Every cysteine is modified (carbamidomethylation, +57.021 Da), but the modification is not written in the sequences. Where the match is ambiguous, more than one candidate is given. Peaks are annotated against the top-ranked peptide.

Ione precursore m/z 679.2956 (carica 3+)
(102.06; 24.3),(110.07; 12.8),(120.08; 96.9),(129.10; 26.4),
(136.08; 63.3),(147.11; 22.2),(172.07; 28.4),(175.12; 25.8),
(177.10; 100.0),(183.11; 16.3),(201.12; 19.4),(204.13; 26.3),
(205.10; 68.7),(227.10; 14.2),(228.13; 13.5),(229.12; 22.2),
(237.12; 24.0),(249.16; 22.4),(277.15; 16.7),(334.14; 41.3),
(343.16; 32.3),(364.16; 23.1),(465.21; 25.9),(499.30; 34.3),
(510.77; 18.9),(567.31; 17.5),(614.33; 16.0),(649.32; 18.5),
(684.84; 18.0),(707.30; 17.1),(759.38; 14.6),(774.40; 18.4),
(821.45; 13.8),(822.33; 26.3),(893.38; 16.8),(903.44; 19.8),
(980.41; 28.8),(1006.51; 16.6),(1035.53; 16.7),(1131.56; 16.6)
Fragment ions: y1 +K = 147.11, y2 +G = 204.13, y3 +C = 364.16, y4 +T = 465.21, y8 = 893.38, y9 +S = 980.41, b2 +GF = 205.10, b3 +E = 334.14, y1-H2O = 129.10, a2 = 177.10, int. EV-CO = 201.12, int. EV = 229.12, int. YL-CO = 249.16, int. YL = 277.15, Imm-E = 102.06, Imm-F = 120.08, Imm-Y = 136.08
Sequence: GFEVYLAEM[+15.9949]SADNQTCGK
Match probability: 0.99
Competing matches: none in contention
Elemental formula: C85H130N22O32S2; Explained intensity: 59%; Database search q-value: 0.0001; From protein: YLP motif-containing protein 1 (Ylpm1, Q9R0I7); Neutral mass: 2034.865 Da

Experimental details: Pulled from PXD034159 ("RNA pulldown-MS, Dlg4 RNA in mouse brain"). The sample comes from Mus musculus. The study aims to find brain RNA-binding proteins that prefer m6A-modified RNA. Biotinylated RNA baits from a known m6A site in the Dlg4 (PSD-95) mRNA 3'-UTR, carrying m6A or unmodified A, were used for pulldowns from mouse brain lysate. Enrichment was compared against the A-RNA and no-RNA pulldowns. Conditions of this sample: material: brain lysate; extract: RNA pulldown eluate (biotin elution). The digest was prepared with trypsin. Run on Q Exactive HF.